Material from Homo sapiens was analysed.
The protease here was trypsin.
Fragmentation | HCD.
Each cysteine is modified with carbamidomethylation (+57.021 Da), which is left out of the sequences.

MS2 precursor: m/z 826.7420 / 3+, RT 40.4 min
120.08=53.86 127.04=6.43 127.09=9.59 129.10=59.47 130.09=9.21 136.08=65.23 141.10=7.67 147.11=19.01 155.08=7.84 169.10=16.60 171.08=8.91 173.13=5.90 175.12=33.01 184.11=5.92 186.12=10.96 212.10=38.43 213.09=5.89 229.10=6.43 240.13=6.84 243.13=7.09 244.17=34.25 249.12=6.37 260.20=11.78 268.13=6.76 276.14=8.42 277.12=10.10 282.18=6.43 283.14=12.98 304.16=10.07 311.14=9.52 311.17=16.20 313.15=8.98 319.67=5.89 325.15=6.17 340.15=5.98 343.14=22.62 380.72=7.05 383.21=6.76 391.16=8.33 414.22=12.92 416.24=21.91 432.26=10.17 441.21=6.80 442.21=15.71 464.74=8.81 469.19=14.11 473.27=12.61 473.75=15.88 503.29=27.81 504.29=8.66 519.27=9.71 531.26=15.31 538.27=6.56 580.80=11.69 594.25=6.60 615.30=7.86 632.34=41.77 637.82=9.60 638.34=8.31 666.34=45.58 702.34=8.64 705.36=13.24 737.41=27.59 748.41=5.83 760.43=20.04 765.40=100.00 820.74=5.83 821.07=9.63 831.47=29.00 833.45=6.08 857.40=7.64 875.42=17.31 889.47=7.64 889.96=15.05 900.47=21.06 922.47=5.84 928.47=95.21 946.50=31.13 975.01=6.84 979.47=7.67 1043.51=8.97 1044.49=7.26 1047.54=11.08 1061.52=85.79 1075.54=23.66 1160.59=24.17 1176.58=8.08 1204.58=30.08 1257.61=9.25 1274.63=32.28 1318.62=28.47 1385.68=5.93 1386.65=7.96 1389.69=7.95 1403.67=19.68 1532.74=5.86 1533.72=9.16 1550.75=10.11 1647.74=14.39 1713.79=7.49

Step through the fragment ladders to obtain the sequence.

A precursor at m/z 826.7420 with charge 3+ means a neutral mass of 2477.204 Da.

y ladder from the C-terminus, baseline water + proton = 19.018:
y1 175.12: +156.10 = R
y2 304.16: +129.04 = E
y3 432.26: +128.10 = K
y4 503.29: +71.03 = A
y5 632.34: +129.05 = E
y6 760.43: +128.09 = K
y7 831.47: +71.04 = A
y8 946.50: +115.03 = D
y9 1061.52: +115.02 = D
y10 1160.59: +99.07 = V
y11 1274.63: +114.04 = N
y12 1403.67: +129.04 = E
y13 1550.75: +147.08 = F
y14 1713.79: +163.04 = Y
From: last y ion; to: whole peptide (MH+); difference: 764.42 = a gap (residues unknown)

The b series is read from the N-terminus and starts from a proton (1.007):
b(n) 519.27: +518.26 = a gap (residues unknown)
b(n) 666.34: +147.07 = F
b(n) 765.40: +99.06 = V
b(n) 928.47: +163.07 = Y
b(n) 1075.54: +147.07 = F
b(n) 1204.58: +129.04 = E
b(n) 1318.62: +114.04 = N
b(n) 1647.74: +329.12 = a gap (residues unknown)

Combined: <gap 518.26>FVYFENVDDAKEAKER. These steps give only the mass of each gap.

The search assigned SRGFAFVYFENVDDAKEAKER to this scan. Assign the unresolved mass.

518.26 Da is SRGFA, whose residues add up to 518.260.
The peptide's calculated mass is 2477.198 Da.

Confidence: very strong
Assigned peaks:
ion	m/z
y1	175.12
y2	304.16
y3	432.26
y4	503.29
y5	632.34
y6	760.43
y6^2	380.72
y7	831.47
y7^2	416.24
y8	946.50
y8^2	473.75
y9	1061.52
y9^2	531.26
y10	1160.59
y10^2	580.80
y11	1274.63
y11^2	637.82
y12	1403.67
y12^2	702.34
y13	1550.75
y14	1713.79
y14^2	857.40
b5	519.27
b6	666.34
b7	765.40
b7^2	383.21
b8	928.47
b8^2	464.74
b9	1075.54
b9^2	538.27
b10	1204.58
b11	1318.62
b14	1647.74
y5-17	615.30
y9-18	1043.51
y9-17	1044.49
y11-17	1257.61
y12-17	1386.65
y13-17	1533.72
a6	638.34
a7	737.41
a8	900.47
a9	1047.54
a10	1176.58
p-18^3	820.74
p-17^3	821.07
internal FE-28	249.12
internal GFA	276.14
internal FE	277.12
internal YF-28	283.14
internal YF	311.14
internal FEN	391.16
immonium F	120.08
immonium Y	136.08